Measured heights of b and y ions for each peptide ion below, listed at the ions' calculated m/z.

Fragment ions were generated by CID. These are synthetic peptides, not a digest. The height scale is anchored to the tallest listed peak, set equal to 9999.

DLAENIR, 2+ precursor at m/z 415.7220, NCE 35
-----
175.12 = 309 (y1);
229.12 = 3667 (b2);
266.15 = 15 (y4++);
288.20 = 193 (y2);
300.16 = 1241 (b3);
301.67 = 431 (y5++);
358.21 = 164 (y6++);
402.25 = 940 (y3);
429.20 = 308 (b4);
531.29 = 2685 (y4);
543.24 = 444 (b5);
602.33 = 9999 (y5);
656.33 = 193 (b6);
715.41 = 1 (y6)
-----

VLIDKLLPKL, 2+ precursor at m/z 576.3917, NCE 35
-----
213.16 = 2622 (b2);
260.20 = 937 (y2);
285.19 = 7 (b5++);
326.24 = 420 (b3);
356.26 = 299 (y6++);
357.25 = 7616 (y3);
413.77 = 349 (y7++);
441.27 = 932 (b4);
446.80 = 142 (b8++);
470.32 = 8056 (y8++);
470.33 = 8056 (y4);
510.84 = 1317 (b9++);
526.86 = 3313 (y9++);
569.37 = 404 (b5);
583.42 = 1880 (y5);
682.45 = 1988 (b6);
711.51 = 1656 (y6);
795.53 = 9999 (b7);
826.54 = 3217 (y7);
892.59 = 574 (b8);
939.62 = 6498 (y8);
1020.68 = 130 (b9);
1052.71 = 242 (y9)
-----

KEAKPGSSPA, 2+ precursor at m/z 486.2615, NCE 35
-----
187.11 = 4445 (y2);
258.14 = 1052 (b2);
274.14 = 1042 (y3);
306.18 = 115 (b6++);
329.18 = 1352 (b3);
361.17 = 320 (y4);
393.21 = 534 (b8++);
418.19 = 730 (y5);
422.21 = 308 (y9++);
457.28 = 8080 (b4);
515.25 = 6991 (y6);
554.33 = 1698 (b5);
643.34 = 2185 (y7);
698.38 = 396 (b7);
714.38 = 6728 (y8);
785.42 = 8837 (b8);
843.42 = 9999 (y9)
-----

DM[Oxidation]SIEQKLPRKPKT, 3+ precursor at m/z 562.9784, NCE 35
-----
173.11 = 123 (y3++);
237.16 = 6 (y4++);
248.16 = 66 (y2);
263.07 = 1209 (b2);
315.21 = 76 (y5++);
345.21 = 295 (y3);
350.10 = 444 (b3);
363.73 = 373 (y6++);
420.28 = 1051 (y7++);
424.69 = 229 (b7++);
473.31 = 180 (y4);
481.24 = 336 (b8++);
484.32 = 342 (y8++);
529.76 = 2545 (b9++);
548.35 = 2011 (y9++);
592.23 = 250 (b5);
607.81 = 742 (b10++);
612.87 = 2566 (y10++);
629.41 = 128 (y5);
669.42 = 3582 (y11++);
671.86 = 499 (b11++);
712.93 = 9999 (y12++);
720.29 = 599 (b6);
720.39 = 599 (b12++);
726.46 = 1310 (y6);
784.43 = 1439 (b13++);
839.55 = 254 (y7);
848.38 = 259 (b7);
961.47 = 149 (b8);
967.64 = 115 (y8);
1058.52 = 5 (b9);
1095.70 = 7 (y9);
1342.71 = 17 (b11)
-----

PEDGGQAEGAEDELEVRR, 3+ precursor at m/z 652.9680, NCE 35
-----
215.65 = 74 (y3++);
227.10 = 526 (b2);
280.17 = 27 (y4++);
331.22 = 23 (y2);
336.71 = 251 (y5++);
342.13 = 594 (b3);
399.15 = 96 (b4);
401.23 = 616 (y6++);
430.29 = 112 (y3);
456.17 = 77 (b5);
458.75 = 110 (y7++);
523.27 = 144 (y8++);
559.33 = 141 (y4);
584.23 = 347 (b6);
587.30 = 1139 (y10++);
655.27 = 6 (b7);
672.42 = 91 (y5);
687.34 = 1565 (y12++);
751.37 = 435 (y13++);
779.88 = 1059 (y14++);
784.31 = 196 (b8);
801.46 = 348 (y6);
808.39 = 3484 (y15++);
841.33 = 119 (b9);
865.90 = 9999 (y16++);
891.89 = 472 (b17++);
916.48 = 101 (y7);
930.42 = 3032 (y17++);
1041.41 = 59 (b11);
1045.53 = 67 (y8);
1156.44 = 195 (b12);
1173.59 = 23 (y10);
1285.48 = 83 (b13);
1302.63 = 25 (y11);
1527.61 = 19 (b15)
-----

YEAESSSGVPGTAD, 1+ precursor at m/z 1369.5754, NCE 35
-----
460.20 = 3996 (y5);
493.19 = 313 (b4);
559.27 = 290 (y6);
580.22 = 152 (b5);
616.29 = 233 (y7);
667.26 = 107 (b6);
703.33 = 283 (y8);
754.29 = 68 (b7);
790.36 = 304 (y9);
811.31 = 411 (b8);
877.39 = 464 (y10);
910.38 = 9999 (b9);
1006.43 = 166 (y11);
1007.43 = 126 (b10);
1064.45 = 380 (b11);
1077.47 = 519 (y12);
1165.50 = 2312 (b12);
1206.51 = 14 (y13);
1236.54 = 3601 (b13)
-----

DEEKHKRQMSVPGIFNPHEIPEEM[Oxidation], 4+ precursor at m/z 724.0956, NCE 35
-----
245.08 = 8 (b2);
256.46 = 12 (b6+++);
295.10 = 648 (y2);
320.14 = 27 (b5++);
351.18 = 31 (b8+++);
374.12 = 35 (b3);
384.19 = 225 (b6++);
423.87 = 18 (b10+++);
424.14 = 79 (y3);
450.69 = 12 (y7++);
462.24 = 72 (b7++);
489.25 = 20 (b12+++);
499.22 = 129 (y8++);
502.21 = 55 (b4);
508.25 = 48 (b13+++);
521.19 = 9999 (y4);
526.27 = 45 (b8++);
545.95 = 201 (b14+++);
556.24 = 65 (y9++);
591.79 = 117 (b9++);
594.97 = 192 (b15+++);
632.98 = 899 (b16+++);
634.28 = 608 (y5);
635.30 = 121 (b10++);
639.27 = 53 (b5);
665.34 = 25 (b17+++);
684.84 = 690 (b11++);
686.32 = 167 (y11++);
709.67 = 68 (y18+++);
714.83 = 128 (y12++);
733.36 = 38 (b12++);
752.37 = 12 (y19+++);
761.88 = 232 (b13++);
763.32 = 112 (y6);
763.35 = 112 (y13++);
767.37 = 35 (b6);
798.06 = 146 (y20+++);
818.42 = 1429 (b14++);
824.08 = 897 (b21+++);
840.75 = 86 (y21+++);
856.40 = 18 (y15++);
883.77 = 39 (y22+++);
891.95 = 617 (b15++);
921.92 = 11 (y16++);
923.47 = 25 (b7);
926.78 = 22 (y23+++);
948.97 = 903 (b16++);
997.43 = 353 (y8);
997.50 = 353 (b17++);
1051.53 = 444 (b8);
1066.03 = 65 (b18++);
1111.47 = 194 (y9);
1128.05 = 3 (y19++);
1130.55 = 406 (b19++);
1182.57 = 4 (b9);
1187.09 = 650 (b20++);
1235.62 = 5 (b21++);
1258.54 = 30 (y10);
1260.63 = 10 (y21++);
1269.60 = 8 (b10);
1364.66 = 3 (b23++);
1368.67 = 34 (b11);
1371.62 = 2 (y11)
-----

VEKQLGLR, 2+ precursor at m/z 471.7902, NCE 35
-----
175.12 = 1538 (y1);
229.12 = 1172 (b2);
243.14 = 82 (b4++);
288.20 = 469 (y2);
328.19 = 34 (b6++);
345.22 = 3254 (y3);
357.21 = 657 (b3);
357.73 = 9999 (y6++);
384.73 = 157 (b7++);
422.26 = 4079 (y7++);
458.31 = 4311 (y4);
485.27 = 1647 (b4);
586.37 = 7455 (y5);
598.36 = 1000 (b5);
655.38 = 244 (b6);
714.46 = 5449 (y6);
768.46 = 836 (b7);
843.50 = 305 (y7)
-----

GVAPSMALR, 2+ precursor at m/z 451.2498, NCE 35
-----
157.10 = 1409 (b2);
175.12 = 720 (y1);
228.13 = 3464 (b3);
288.20 = 525 (y2);
289.16 = 31 (y5++);
325.19 = 221 (b4);
337.69 = 9999 (y6++);
359.24 = 302 (y3);
373.20 = 9926 (y7++);
412.22 = 501 (b5);
422.74 = 2268 (y8++);
490.28 = 3249 (y4);
543.26 = 481 (b6);
577.31 = 303 (y5);
614.30 = 284 (b7);
674.37 = 8085 (y6);
727.38 = 339 (b8);
745.40 = 3427 (y7)
-----

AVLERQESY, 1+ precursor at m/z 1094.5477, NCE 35
-----
398.16 = 78 (y3);
413.24 = 339 (b4);
526.21 = 589 (y4);
569.34 = 4213 (b5);
682.32 = 6884 (y5);
697.40 = 1511 (b6);
811.36 = 578 (y6);
826.44 = 9999 (b7);
913.47 = 2746 (b8);
924.44 = 514 (y7);
1023.51 = 286 (y8)
-----

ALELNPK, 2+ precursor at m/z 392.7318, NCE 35
-----
147.11 = 123 (y1);
185.13 = 3462 (b2);
236.15 = 13 (y4++);
244.17 = 854 (y2);
314.17 = 1189 (b3);
357.21 = 753 (y6++);
358.21 = 752 (y3);
427.26 = 594 (b4);
471.29 = 2264 (y4);
541.30 = 656 (b5);
600.34 = 9999 (y5);
638.35 = 88 (b6);
713.42 = 127 (y6)
-----

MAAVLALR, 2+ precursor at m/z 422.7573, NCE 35
-----
175.12 = 2512 (y1);
203.08 = 3525 (b2);
236.67 = 12 (y4++);
274.12 = 3381 (b3);
286.20 = 25 (y5++);
288.20 = 918 (y2);
321.72 = 300 (y6++);
359.24 = 3420 (y3);
373.19 = 4321 (b4);
472.32 = 9232 (y4);
486.27 = 1899 (b5);
557.31 = 634 (b6);
571.39 = 3603 (y5);
642.43 = 9999 (y6);
670.40 = 360 (b7);
713.47 = 2500 (y7)
-----

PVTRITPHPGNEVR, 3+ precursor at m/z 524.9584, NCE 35
-----
175.12 = 760 (y1);
197.13 = 283 (b2);
202.12 = 75 (y3++);
259.14 = 147 (y4++);
274.19 = 3471 (y2);
284.18 = 100 (b5++);
298.18 = 283 (b3);
334.71 = 439 (b6++);
336.18 = 5820 (y6++);
383.23 = 1503 (b7++);
403.23 = 352 (y3);
404.71 = 207 (y7++);
451.76 = 5580 (b8++);
453.23 = 561 (y8++);
454.28 = 435 (b4);
500.29 = 1063 (b9++);
503.76 = 1998 (y9++);
517.27 = 901 (y4);
528.80 = 98 (b10++);
560.30 = 85 (y10++);
567.36 = 414 (b5);
574.29 = 2109 (y5);
585.82 = 608 (b11++);
638.35 = 2060 (y11++);
650.34 = 7114 (b12++);
668.41 = 1678 (b6);
671.35 = 9999 (y6);
688.87 = 843 (y12++);
699.88 = 1429 (b13++);
738.41 = 1219 (y13++);
765.46 = 178 (b7);
808.41 = 216 (y7);
902.52 = 4167 (b8);
905.46 = 182 (y8);
1056.59 = 7 (b10)
-----